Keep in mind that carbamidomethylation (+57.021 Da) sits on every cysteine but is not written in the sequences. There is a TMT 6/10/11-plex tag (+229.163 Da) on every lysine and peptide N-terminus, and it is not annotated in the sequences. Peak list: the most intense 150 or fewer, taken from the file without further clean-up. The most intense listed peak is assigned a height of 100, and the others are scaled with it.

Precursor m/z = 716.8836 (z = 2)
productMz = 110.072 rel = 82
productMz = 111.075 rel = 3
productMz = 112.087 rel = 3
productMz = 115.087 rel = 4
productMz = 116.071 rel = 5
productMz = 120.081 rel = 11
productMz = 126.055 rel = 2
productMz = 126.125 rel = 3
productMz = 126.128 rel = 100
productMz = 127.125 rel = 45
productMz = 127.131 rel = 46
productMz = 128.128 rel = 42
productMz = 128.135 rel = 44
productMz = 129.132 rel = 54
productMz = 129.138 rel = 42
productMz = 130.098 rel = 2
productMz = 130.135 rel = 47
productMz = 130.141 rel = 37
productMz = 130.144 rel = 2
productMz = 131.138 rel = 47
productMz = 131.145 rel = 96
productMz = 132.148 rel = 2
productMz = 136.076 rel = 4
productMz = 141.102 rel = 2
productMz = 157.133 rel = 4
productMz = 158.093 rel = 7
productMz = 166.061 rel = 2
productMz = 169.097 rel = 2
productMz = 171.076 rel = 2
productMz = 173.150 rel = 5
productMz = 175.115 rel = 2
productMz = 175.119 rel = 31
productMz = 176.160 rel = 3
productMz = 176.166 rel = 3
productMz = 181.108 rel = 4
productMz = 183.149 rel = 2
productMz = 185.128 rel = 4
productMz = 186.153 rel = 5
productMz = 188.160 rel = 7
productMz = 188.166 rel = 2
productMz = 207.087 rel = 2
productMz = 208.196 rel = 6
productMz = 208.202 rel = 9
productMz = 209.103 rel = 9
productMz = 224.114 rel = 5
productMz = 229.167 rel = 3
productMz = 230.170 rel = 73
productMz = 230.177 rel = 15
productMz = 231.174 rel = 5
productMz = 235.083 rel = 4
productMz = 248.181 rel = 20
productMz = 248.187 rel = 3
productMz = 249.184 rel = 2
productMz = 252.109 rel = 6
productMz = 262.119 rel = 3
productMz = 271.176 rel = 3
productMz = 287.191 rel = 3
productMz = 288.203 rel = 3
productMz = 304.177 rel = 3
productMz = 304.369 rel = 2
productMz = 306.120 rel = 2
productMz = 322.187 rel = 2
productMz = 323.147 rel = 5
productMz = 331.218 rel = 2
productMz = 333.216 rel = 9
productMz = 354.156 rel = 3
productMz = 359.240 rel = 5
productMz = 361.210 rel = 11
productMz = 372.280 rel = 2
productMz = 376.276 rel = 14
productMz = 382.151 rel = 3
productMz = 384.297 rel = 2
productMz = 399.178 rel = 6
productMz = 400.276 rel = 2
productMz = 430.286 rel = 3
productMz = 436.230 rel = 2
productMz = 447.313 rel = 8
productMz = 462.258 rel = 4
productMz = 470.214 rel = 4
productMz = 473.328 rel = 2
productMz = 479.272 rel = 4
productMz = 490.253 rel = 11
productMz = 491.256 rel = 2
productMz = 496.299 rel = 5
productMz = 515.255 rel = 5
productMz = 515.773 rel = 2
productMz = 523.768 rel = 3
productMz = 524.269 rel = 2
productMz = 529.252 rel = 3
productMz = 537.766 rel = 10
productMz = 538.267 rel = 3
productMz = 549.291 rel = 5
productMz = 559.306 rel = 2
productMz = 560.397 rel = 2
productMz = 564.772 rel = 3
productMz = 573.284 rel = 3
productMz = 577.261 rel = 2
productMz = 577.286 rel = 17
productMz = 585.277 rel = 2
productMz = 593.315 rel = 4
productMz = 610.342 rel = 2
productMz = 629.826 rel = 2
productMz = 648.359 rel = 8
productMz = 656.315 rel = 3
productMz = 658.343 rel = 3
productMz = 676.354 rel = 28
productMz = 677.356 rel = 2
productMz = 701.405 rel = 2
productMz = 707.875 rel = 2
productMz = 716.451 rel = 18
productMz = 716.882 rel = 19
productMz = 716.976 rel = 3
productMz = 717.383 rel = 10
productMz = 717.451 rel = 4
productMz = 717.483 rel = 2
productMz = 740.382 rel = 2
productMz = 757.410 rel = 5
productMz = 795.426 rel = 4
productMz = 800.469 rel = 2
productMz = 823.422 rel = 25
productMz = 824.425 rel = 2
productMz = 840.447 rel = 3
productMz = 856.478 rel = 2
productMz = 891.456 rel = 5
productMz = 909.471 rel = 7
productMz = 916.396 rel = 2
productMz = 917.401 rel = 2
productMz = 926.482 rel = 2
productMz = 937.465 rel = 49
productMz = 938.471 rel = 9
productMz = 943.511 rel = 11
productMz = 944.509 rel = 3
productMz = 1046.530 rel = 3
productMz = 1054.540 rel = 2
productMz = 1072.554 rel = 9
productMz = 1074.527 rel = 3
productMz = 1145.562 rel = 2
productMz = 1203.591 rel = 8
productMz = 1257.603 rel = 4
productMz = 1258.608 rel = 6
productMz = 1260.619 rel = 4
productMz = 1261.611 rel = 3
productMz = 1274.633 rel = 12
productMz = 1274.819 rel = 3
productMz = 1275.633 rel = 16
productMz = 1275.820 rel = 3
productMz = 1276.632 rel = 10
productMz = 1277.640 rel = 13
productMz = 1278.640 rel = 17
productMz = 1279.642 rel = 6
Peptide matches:
1) MESVFNHAIR	confident, 99%
Modifications: only the fixed ones
Monoisotopic mass: 1431.7496 Da
Precursor error: +2.2 ppm
Matched intensity: 78%
Bonds covered: 9 of 9
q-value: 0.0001
Source protein: Cytoplasmic FMR1-interacting protein 1 (CYFIP1, Q7L576)
Protein positions: 468-477
Neutral mass: 1431.753 Da
Residues the ladder does not order: none
Peaks accounted for: 110.072 (H immonium) | 111.075 (H immonium M+1) | 112.087 (R-17 immonium) | 120.081 (F immonium) | 126.125 (reporter) | 126.128 (reporter) | 127.125 (reporter) | 127.131 (reporter) | 128.128 (reporter) | 128.135 (reporter) | 129.132 (reporter) | 129.138 (reporter) | 130.135 (reporter) | 130.141 (reporter) | 130.144 (reporter) | 131.138 (reporter) | 131.145 (reporter) | 132.148 (reporter M+1) | 157.133 (AI-28 internal) | 158.093 (y1-17) | 175.119 (y1) | 181.108 (HA-28 internal) | 185.128 (AI internal) | 209.103 (HA internal) | 224.114 (NH-28 internal) | 230.170 (tag ion) | 231.174 (tag ion M+1) | 252.109 (NH internal) | 262.119 (FN internal) | 271.176 (y2-17) | 288.203 (y2) | 322.187 (HAI internal) | 323.147 (NHA internal) | 333.216 (a1) | 359.240 (y3) | 361.210 (b1) | 399.178 (FNH internal) | 436.230 (NHAI internal) | 462.258 (a2) | 470.214 (FNHA internal) | 479.272 (y4-17) | 490.253 (b2) | 491.256 (b2 M+1) | 496.299 (y4) | 529.252 (b7-17^2) | 537.766 (b7^2) | 538.267 (b7^2 M+1) | 549.291 (a3) | 564.772 (b8-17^2) | 573.284 (b8^2) | 577.286 (b3) | 593.315 (y5-17) | 610.342 (y5) | 629.826 (b9^2) | 648.359 (a4) | 658.343 (b4-18) | 676.354 (b4) | 677.356 (b4 M+1) | 707.875 (precursor-18^2) | 716.882 (precursor^2) | 717.383 (precursor^2 M+1) | 740.382 (y6-17) | 757.410 (y6) | 795.426 (a5) | 823.422 (b5) | 824.425 (b5 M+1) | 856.478 (y7) | 909.471 (a6) | 926.482 (y8-17) | 937.465 (b6) | 938.471 (b6 M+1) | 943.511 (y8) | 944.509 (y8 M+1) | 1046.530 (a7) | 1054.540 (y9-18) | 1072.554 (y9) | 1074.527 (b7) | 1145.562 (b8)

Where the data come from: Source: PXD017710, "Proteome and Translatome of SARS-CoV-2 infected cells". Sampled organism(s): Homo sapiens. Cleaved with trypsin. Acquisition: HCD on Q Exactive HF.